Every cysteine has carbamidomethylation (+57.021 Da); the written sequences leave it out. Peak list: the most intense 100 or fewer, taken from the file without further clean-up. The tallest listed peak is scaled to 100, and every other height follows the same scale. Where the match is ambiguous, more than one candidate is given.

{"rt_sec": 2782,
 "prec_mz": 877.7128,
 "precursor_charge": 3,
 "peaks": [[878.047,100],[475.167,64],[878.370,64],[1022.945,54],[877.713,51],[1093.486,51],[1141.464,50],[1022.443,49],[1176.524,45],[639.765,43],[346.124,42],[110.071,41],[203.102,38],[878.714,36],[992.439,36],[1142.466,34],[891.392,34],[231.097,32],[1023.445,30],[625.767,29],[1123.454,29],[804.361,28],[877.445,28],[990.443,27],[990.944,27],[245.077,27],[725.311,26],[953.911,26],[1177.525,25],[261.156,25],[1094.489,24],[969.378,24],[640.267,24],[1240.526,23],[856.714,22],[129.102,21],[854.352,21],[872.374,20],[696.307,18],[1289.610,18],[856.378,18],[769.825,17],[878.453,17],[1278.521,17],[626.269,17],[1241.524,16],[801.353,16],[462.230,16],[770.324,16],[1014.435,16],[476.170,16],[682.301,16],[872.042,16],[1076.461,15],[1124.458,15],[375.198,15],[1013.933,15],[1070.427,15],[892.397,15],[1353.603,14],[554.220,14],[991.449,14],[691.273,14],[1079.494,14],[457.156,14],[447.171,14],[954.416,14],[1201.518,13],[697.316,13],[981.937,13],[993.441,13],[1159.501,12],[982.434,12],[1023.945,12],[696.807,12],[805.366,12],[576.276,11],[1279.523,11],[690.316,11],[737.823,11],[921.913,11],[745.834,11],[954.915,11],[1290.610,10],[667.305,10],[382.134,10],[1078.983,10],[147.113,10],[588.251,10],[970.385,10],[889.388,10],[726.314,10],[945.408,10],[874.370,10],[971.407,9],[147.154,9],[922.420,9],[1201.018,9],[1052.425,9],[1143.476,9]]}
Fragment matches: immonium H = 110.071, y1-H2O = 129.102, y1 = 147.113, a2 = 203.102, b2 = 231.097, internal ED = 245.077, y2 = 261.156, b3 = 346.124, y3 = 375.198, internal HED = 382.134, a4 = 447.171, b4-H2O = 457.156, y4 = 462.230, b4 = 475.167, b4 iso1 = 476.170, y5 = 576.276, b5 = 588.251, b11++ = 639.765, b11++ iso1 = 640.267, y6 = 690.316, b12++ = 696.307, b12++ iso1 = 696.807, a6 = 697.316, b6 = 725.311, b6 iso1 = 726.314, y13++ = 745.834, b13++ = 769.825, b13++ iso1 = 770.324, y7 = 804.361, y7 iso1 = 805.366, b7 = 854.352, precursor-CH4SO+++ = 856.378, precursor-CH4SO+++ iso1 = 856.714, precursor-NH3+++ = 872.042, precursor-NH3+++ iso1 = 872.374, y8-NH3 = 874.370, precursor+++ = 877.713, precursor+++ iso1 = 878.047, y16++ = 889.388, y8 = 891.392, y8 iso1 = 892.397, y17-CH4SO++ = 921.913, y17-CH4SO++ iso1 = 922.420, y17++ = 953.911, y17++ iso1 = 954.416, y17++ iso2 = 954.915, b8 = 969.378, b8 iso1 = 970.385, b17++ = 971.407, y18-CH4SO++ = 990.443, y18-CH4SO++ iso1 = 990.944, y18-CH4SO++ iso2 = 991.449, y9 = 992.439, y9 iso1 = 993.441, y18-NH3++ = 1013.933, y18-NH3++ iso1 = 1014.435, y18++ = 1022.443, y18++ iso1 = 1022.945, y18++ iso2 = 1023.445, y18++ iso3 = 1023.945, b9-H2O = 1052.425, b9 = 1070.427, y10-NH3 = 1076.461, y19++ = 1078.983, y19++ iso1 = 1079.494, y10 = 1093.486, y10 iso1 = 1094.489, b10-H2O = 1123.454, b10-H2O iso1 = 1124.458, b10 = 1141.464, b10 iso1 = 1142.466, b10 iso2 = 1143.476, y11-CH4SO = 1176.524, y11-CH4SO iso1 = 1177.525, y21++ = 1201.018, y21++ iso1 = 1201.518, y11 = 1240.526, y11 iso1 = 1241.524, b11 = 1278.521, b11 iso1 = 1279.523, y12-CH4SO = 1289.610, y12-CH4SO iso1 = 1290.610, y12 = 1353.603
Candidate: TEDEIHEDTAHLM(+15.99)TTSNNNSNNK, probability 99%
Theoretical neutral mass: 2630.1151 Da | Error: +0.6 ppm | Bond coverage: 21 of 22 | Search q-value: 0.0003 | Protein match: Shugoshin (SGO1, Q08490) | Protein positions: 450-472 | Measured neutral mass: 2630.117 Da | Stretches of unproven order: T1-E2

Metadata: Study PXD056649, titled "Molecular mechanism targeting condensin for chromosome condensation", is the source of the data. The origin of the sample is Saccharomyces cerevisiae. Crosslinking mass spectrometry of recombinant budding yeast proteins to map how the shugoshin Sgo1 binds the condensin subunit Ycg1. Full-length Sgo1 with the condensin holo-complex, and an Sgo1 fragment (350-590) with a Ycg1-Brn1 subcomplex, were crosslinked with BS3 or EDC and the crosslinked bands were digested and analysed. Sample conditions: material: recombinant full-length Sgo1 with condensin holo-complex; treatment: BS3 crosslinking; extract: gel band, GluC then trypsin digest. Protease: trypsin. MS/MS acquired on Orbitrap Fusion Lumos.